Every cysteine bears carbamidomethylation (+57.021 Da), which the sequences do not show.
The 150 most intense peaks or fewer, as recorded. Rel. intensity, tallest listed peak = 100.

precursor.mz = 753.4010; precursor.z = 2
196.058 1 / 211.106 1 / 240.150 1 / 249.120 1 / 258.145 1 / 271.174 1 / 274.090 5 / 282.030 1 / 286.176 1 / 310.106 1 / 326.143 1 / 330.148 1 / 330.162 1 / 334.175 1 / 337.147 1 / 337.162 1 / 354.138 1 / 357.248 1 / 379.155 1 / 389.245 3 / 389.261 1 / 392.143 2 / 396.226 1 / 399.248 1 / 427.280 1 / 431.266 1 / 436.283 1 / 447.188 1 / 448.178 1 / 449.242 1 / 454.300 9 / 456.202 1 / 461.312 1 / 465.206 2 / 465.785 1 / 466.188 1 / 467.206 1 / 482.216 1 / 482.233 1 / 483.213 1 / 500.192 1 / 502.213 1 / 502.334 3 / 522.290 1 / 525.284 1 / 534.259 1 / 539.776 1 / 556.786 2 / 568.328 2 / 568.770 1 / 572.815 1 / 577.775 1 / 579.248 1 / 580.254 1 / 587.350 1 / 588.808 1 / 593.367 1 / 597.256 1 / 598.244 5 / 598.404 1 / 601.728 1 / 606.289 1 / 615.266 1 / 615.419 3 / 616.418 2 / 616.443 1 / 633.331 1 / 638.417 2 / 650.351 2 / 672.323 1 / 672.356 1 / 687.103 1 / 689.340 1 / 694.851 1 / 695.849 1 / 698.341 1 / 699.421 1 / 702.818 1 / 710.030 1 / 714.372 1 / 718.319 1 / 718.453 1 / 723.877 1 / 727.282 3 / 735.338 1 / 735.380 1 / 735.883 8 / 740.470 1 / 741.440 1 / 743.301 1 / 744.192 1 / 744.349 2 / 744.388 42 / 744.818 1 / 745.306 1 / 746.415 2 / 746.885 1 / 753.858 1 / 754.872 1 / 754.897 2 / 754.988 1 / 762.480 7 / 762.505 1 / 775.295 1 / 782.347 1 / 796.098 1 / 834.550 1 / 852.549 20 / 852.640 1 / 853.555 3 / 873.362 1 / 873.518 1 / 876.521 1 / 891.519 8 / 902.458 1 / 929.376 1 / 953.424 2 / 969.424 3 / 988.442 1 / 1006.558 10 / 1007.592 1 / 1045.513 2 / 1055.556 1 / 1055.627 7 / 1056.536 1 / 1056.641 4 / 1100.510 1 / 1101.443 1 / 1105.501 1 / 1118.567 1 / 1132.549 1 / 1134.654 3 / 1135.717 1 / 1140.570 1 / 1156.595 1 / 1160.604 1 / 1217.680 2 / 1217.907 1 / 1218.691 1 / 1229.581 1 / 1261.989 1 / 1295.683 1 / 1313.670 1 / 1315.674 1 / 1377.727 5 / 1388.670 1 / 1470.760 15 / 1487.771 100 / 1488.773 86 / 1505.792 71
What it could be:
* QNEKDEFLITLR (near certain)
Mods: none
Precursor mass error: -0.7 ppm
Bonds covered: 8 of 11
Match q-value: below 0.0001
Precursor neutral mass: 1504.787 Da
Order not shown by the fragments: N2-E3, T10-R12
Peak labels: 1505.792 = precursor, 744.388 = precursor-H2O^2, 1006.558 = y8, 891.519 = y7, 762.480 = y6, 598.244 = b5-NH3, 1377.727 = y11, 615.419 = y5, 727.282 = b6-NH3, 502.334 = y4, 389.245 = y3, 1134.654 = y9, 616.418 = y5 13C, 392.143 = DEF internal, 354.138 = b3-H2O, 1100.510 = b9-NH3, 597.256 = b5-H2O, 615.266 = b5, 483.213 = b4-NH3, 271.174 = y2-NH3, 482.233 = b4-H2O, 873.362 = b7-H2O, 502.213 = EKDE internal, 873.518 = y7-H2O, 1313.670 = b11-H2O

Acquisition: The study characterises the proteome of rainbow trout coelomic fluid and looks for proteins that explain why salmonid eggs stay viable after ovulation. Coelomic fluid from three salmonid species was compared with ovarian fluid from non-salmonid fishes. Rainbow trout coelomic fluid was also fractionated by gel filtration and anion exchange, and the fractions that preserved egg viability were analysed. The proteins were cleaved with trypsin. The spectra were recorded on timsTOF Pro.